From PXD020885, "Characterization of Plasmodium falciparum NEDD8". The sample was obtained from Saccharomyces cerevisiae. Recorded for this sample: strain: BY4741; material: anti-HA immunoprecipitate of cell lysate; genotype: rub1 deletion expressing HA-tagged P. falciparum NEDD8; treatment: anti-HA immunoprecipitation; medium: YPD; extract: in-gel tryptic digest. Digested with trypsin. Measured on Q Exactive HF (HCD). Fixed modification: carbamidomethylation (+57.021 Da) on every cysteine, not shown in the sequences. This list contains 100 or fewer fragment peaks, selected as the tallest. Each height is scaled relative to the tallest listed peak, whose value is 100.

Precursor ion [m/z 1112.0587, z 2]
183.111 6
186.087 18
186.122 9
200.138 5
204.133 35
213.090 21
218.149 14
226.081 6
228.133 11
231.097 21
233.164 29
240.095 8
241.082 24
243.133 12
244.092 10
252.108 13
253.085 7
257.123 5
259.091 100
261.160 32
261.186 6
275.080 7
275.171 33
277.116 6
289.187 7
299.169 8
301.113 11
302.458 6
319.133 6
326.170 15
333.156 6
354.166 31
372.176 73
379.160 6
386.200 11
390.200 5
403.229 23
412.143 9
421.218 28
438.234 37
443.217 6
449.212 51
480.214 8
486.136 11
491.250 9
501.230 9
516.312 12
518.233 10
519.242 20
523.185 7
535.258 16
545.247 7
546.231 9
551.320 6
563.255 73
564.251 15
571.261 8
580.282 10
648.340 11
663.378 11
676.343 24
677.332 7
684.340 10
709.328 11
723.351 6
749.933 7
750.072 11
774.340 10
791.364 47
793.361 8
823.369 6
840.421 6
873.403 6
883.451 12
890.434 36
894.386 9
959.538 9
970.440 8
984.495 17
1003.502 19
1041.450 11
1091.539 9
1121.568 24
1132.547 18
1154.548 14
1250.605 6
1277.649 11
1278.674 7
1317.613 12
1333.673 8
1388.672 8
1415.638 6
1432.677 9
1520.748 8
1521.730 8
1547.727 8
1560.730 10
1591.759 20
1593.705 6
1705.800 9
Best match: EEIFIANEGVHTGQFIYAGK
Confidence in the match: 0.99
Modifications: none
Monoisotopic mass: 2222.1008 Da
Precursor error: +0.9 ppm
Source protein: Large ribosomal subunit protein uL2B (RPL2B, P0CX46)
Organism: Saccharomyces cerevisiae
Stretches of unproven order: N7-E8, G9-V10, G13-F15, G19-K20
Fragment matches:
ion	m/z
y2	204.133
y3	275.171
y4	438.234
y5	551.320
y8	883.451
y9	984.495
y10	1121.568
y12	1277.649
y14	1520.748
y15	1591.759
b2	259.091
b3	372.176
b4	519.242
y2-H2O	186.122
y13-H2O	1388.672
b2-H2O	241.082
b3-H2O	354.166
b4-H2O	501.230
a2	231.097
a4	491.250
int IAN	299.169
int NEG	301.113
int GQF	333.156
int EIF	390.200